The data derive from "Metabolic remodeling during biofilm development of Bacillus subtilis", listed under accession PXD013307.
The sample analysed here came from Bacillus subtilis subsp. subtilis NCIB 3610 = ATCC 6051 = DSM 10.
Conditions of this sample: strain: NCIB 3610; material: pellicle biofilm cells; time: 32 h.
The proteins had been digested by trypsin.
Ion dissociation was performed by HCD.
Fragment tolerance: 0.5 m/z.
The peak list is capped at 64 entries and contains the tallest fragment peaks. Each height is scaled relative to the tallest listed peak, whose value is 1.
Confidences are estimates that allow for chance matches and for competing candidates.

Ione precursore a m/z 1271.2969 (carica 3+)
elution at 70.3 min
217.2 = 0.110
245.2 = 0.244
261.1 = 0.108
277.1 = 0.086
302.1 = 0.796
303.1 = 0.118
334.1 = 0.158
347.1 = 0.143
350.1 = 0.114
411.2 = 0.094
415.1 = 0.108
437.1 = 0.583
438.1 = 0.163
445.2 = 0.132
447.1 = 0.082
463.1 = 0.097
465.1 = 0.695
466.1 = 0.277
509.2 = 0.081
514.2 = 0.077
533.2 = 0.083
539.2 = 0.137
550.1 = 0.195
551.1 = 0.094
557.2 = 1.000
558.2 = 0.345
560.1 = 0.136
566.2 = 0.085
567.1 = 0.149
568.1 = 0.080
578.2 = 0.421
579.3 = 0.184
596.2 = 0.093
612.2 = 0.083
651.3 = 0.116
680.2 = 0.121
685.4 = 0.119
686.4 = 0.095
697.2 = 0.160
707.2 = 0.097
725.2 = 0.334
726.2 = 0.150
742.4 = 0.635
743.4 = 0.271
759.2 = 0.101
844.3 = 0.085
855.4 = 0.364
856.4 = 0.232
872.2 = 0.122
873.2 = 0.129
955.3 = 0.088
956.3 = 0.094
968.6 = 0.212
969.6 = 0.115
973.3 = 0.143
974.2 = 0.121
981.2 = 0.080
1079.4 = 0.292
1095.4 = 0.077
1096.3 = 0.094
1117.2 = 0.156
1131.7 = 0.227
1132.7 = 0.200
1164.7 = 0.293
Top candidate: DEGYLFFTPDSDVHSQETLDAALEYLLGKPLAEK
Certainty: fairly confident
Cleavages seen: 15 of 33
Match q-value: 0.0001
Organism: Bacillus subtilis
Precursor neutral mass: 3810.869 Da
Order not fixed by the main ion series: D1-E2, P9-H14, S15-E24, P30-L31, A32-K34
Matched peaks:
245.2: b2
302.1: b3
347.1: y3
437.1: a4 or b7++
447.1: b4-H2O
465.1: b4
466.1: b4 iso1
550.1: a5
557.2: y5
558.2: y5 iso1
566.2: y10++
578.2: b5
579.3: b5 iso1
685.4: y6
697.2: a6
707.2: b6-H2O
725.2: b6
726.2: b6 iso1
742.4: y7
743.4: y7 iso1
844.3: a7
855.4: y8
856.4: y8 iso1
872.2: b7
955.3: b8-H2O
968.6: y9
969.6: y9 iso1
973.3: b8
981.2: y27+++
1095.4: y20++
1131.7: y10
1132.7: y10 iso1